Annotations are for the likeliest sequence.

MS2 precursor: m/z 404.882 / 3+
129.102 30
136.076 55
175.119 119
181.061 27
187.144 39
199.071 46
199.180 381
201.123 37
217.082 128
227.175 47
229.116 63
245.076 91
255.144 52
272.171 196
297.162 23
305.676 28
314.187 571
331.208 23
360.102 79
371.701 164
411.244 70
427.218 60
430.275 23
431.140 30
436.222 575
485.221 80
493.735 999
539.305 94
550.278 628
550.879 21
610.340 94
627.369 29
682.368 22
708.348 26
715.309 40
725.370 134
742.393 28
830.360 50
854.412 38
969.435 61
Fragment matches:
y1+ +R	175.119
y2+ +P	272.171
y5+ +AQR	627.369
y5++	314.187
y6+ +D	742.393
y6++	371.701
y7++ +E	436.222
y8++ +D	493.735
y9++ +L	550.278
b2+ +LL	227.175
y2-NH3+	255.144
y3-NH3+	411.244
y4-NH3+	539.305
y5-NH3+	610.340
y5-NH3++	305.676
y6-NH3+	725.370
y7-NH3+	854.412
y7-H2O++	427.218
y8-NH3+	969.435
y8-NH3++	485.221
a2+	199.180
int LD-CO	201.123
int DE-CO	217.082
int LD	229.116
int DE	245.076
int DED	360.102
int DEDA	431.140
Putative peptide: LLDEDAQRPR, confident, 99%
PTMs: none | Elemental formula: C50H85N17O18 | Monoisotopic mass: 1211.6258 Da | Cleavages seen: 7 of 9 | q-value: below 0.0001 | Order not shown by the fragments: A6-R8

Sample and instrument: The material is from Cupriavidus metallidurans CH34. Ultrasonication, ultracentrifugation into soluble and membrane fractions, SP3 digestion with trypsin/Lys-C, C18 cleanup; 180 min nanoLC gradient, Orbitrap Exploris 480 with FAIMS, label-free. Sample conditions: medium: Tris-buffered mineral salt medium with sodium gluconate. enzyme=trypsin. Fragmentation: HCD; instrument: Orbitrap Exploris 480.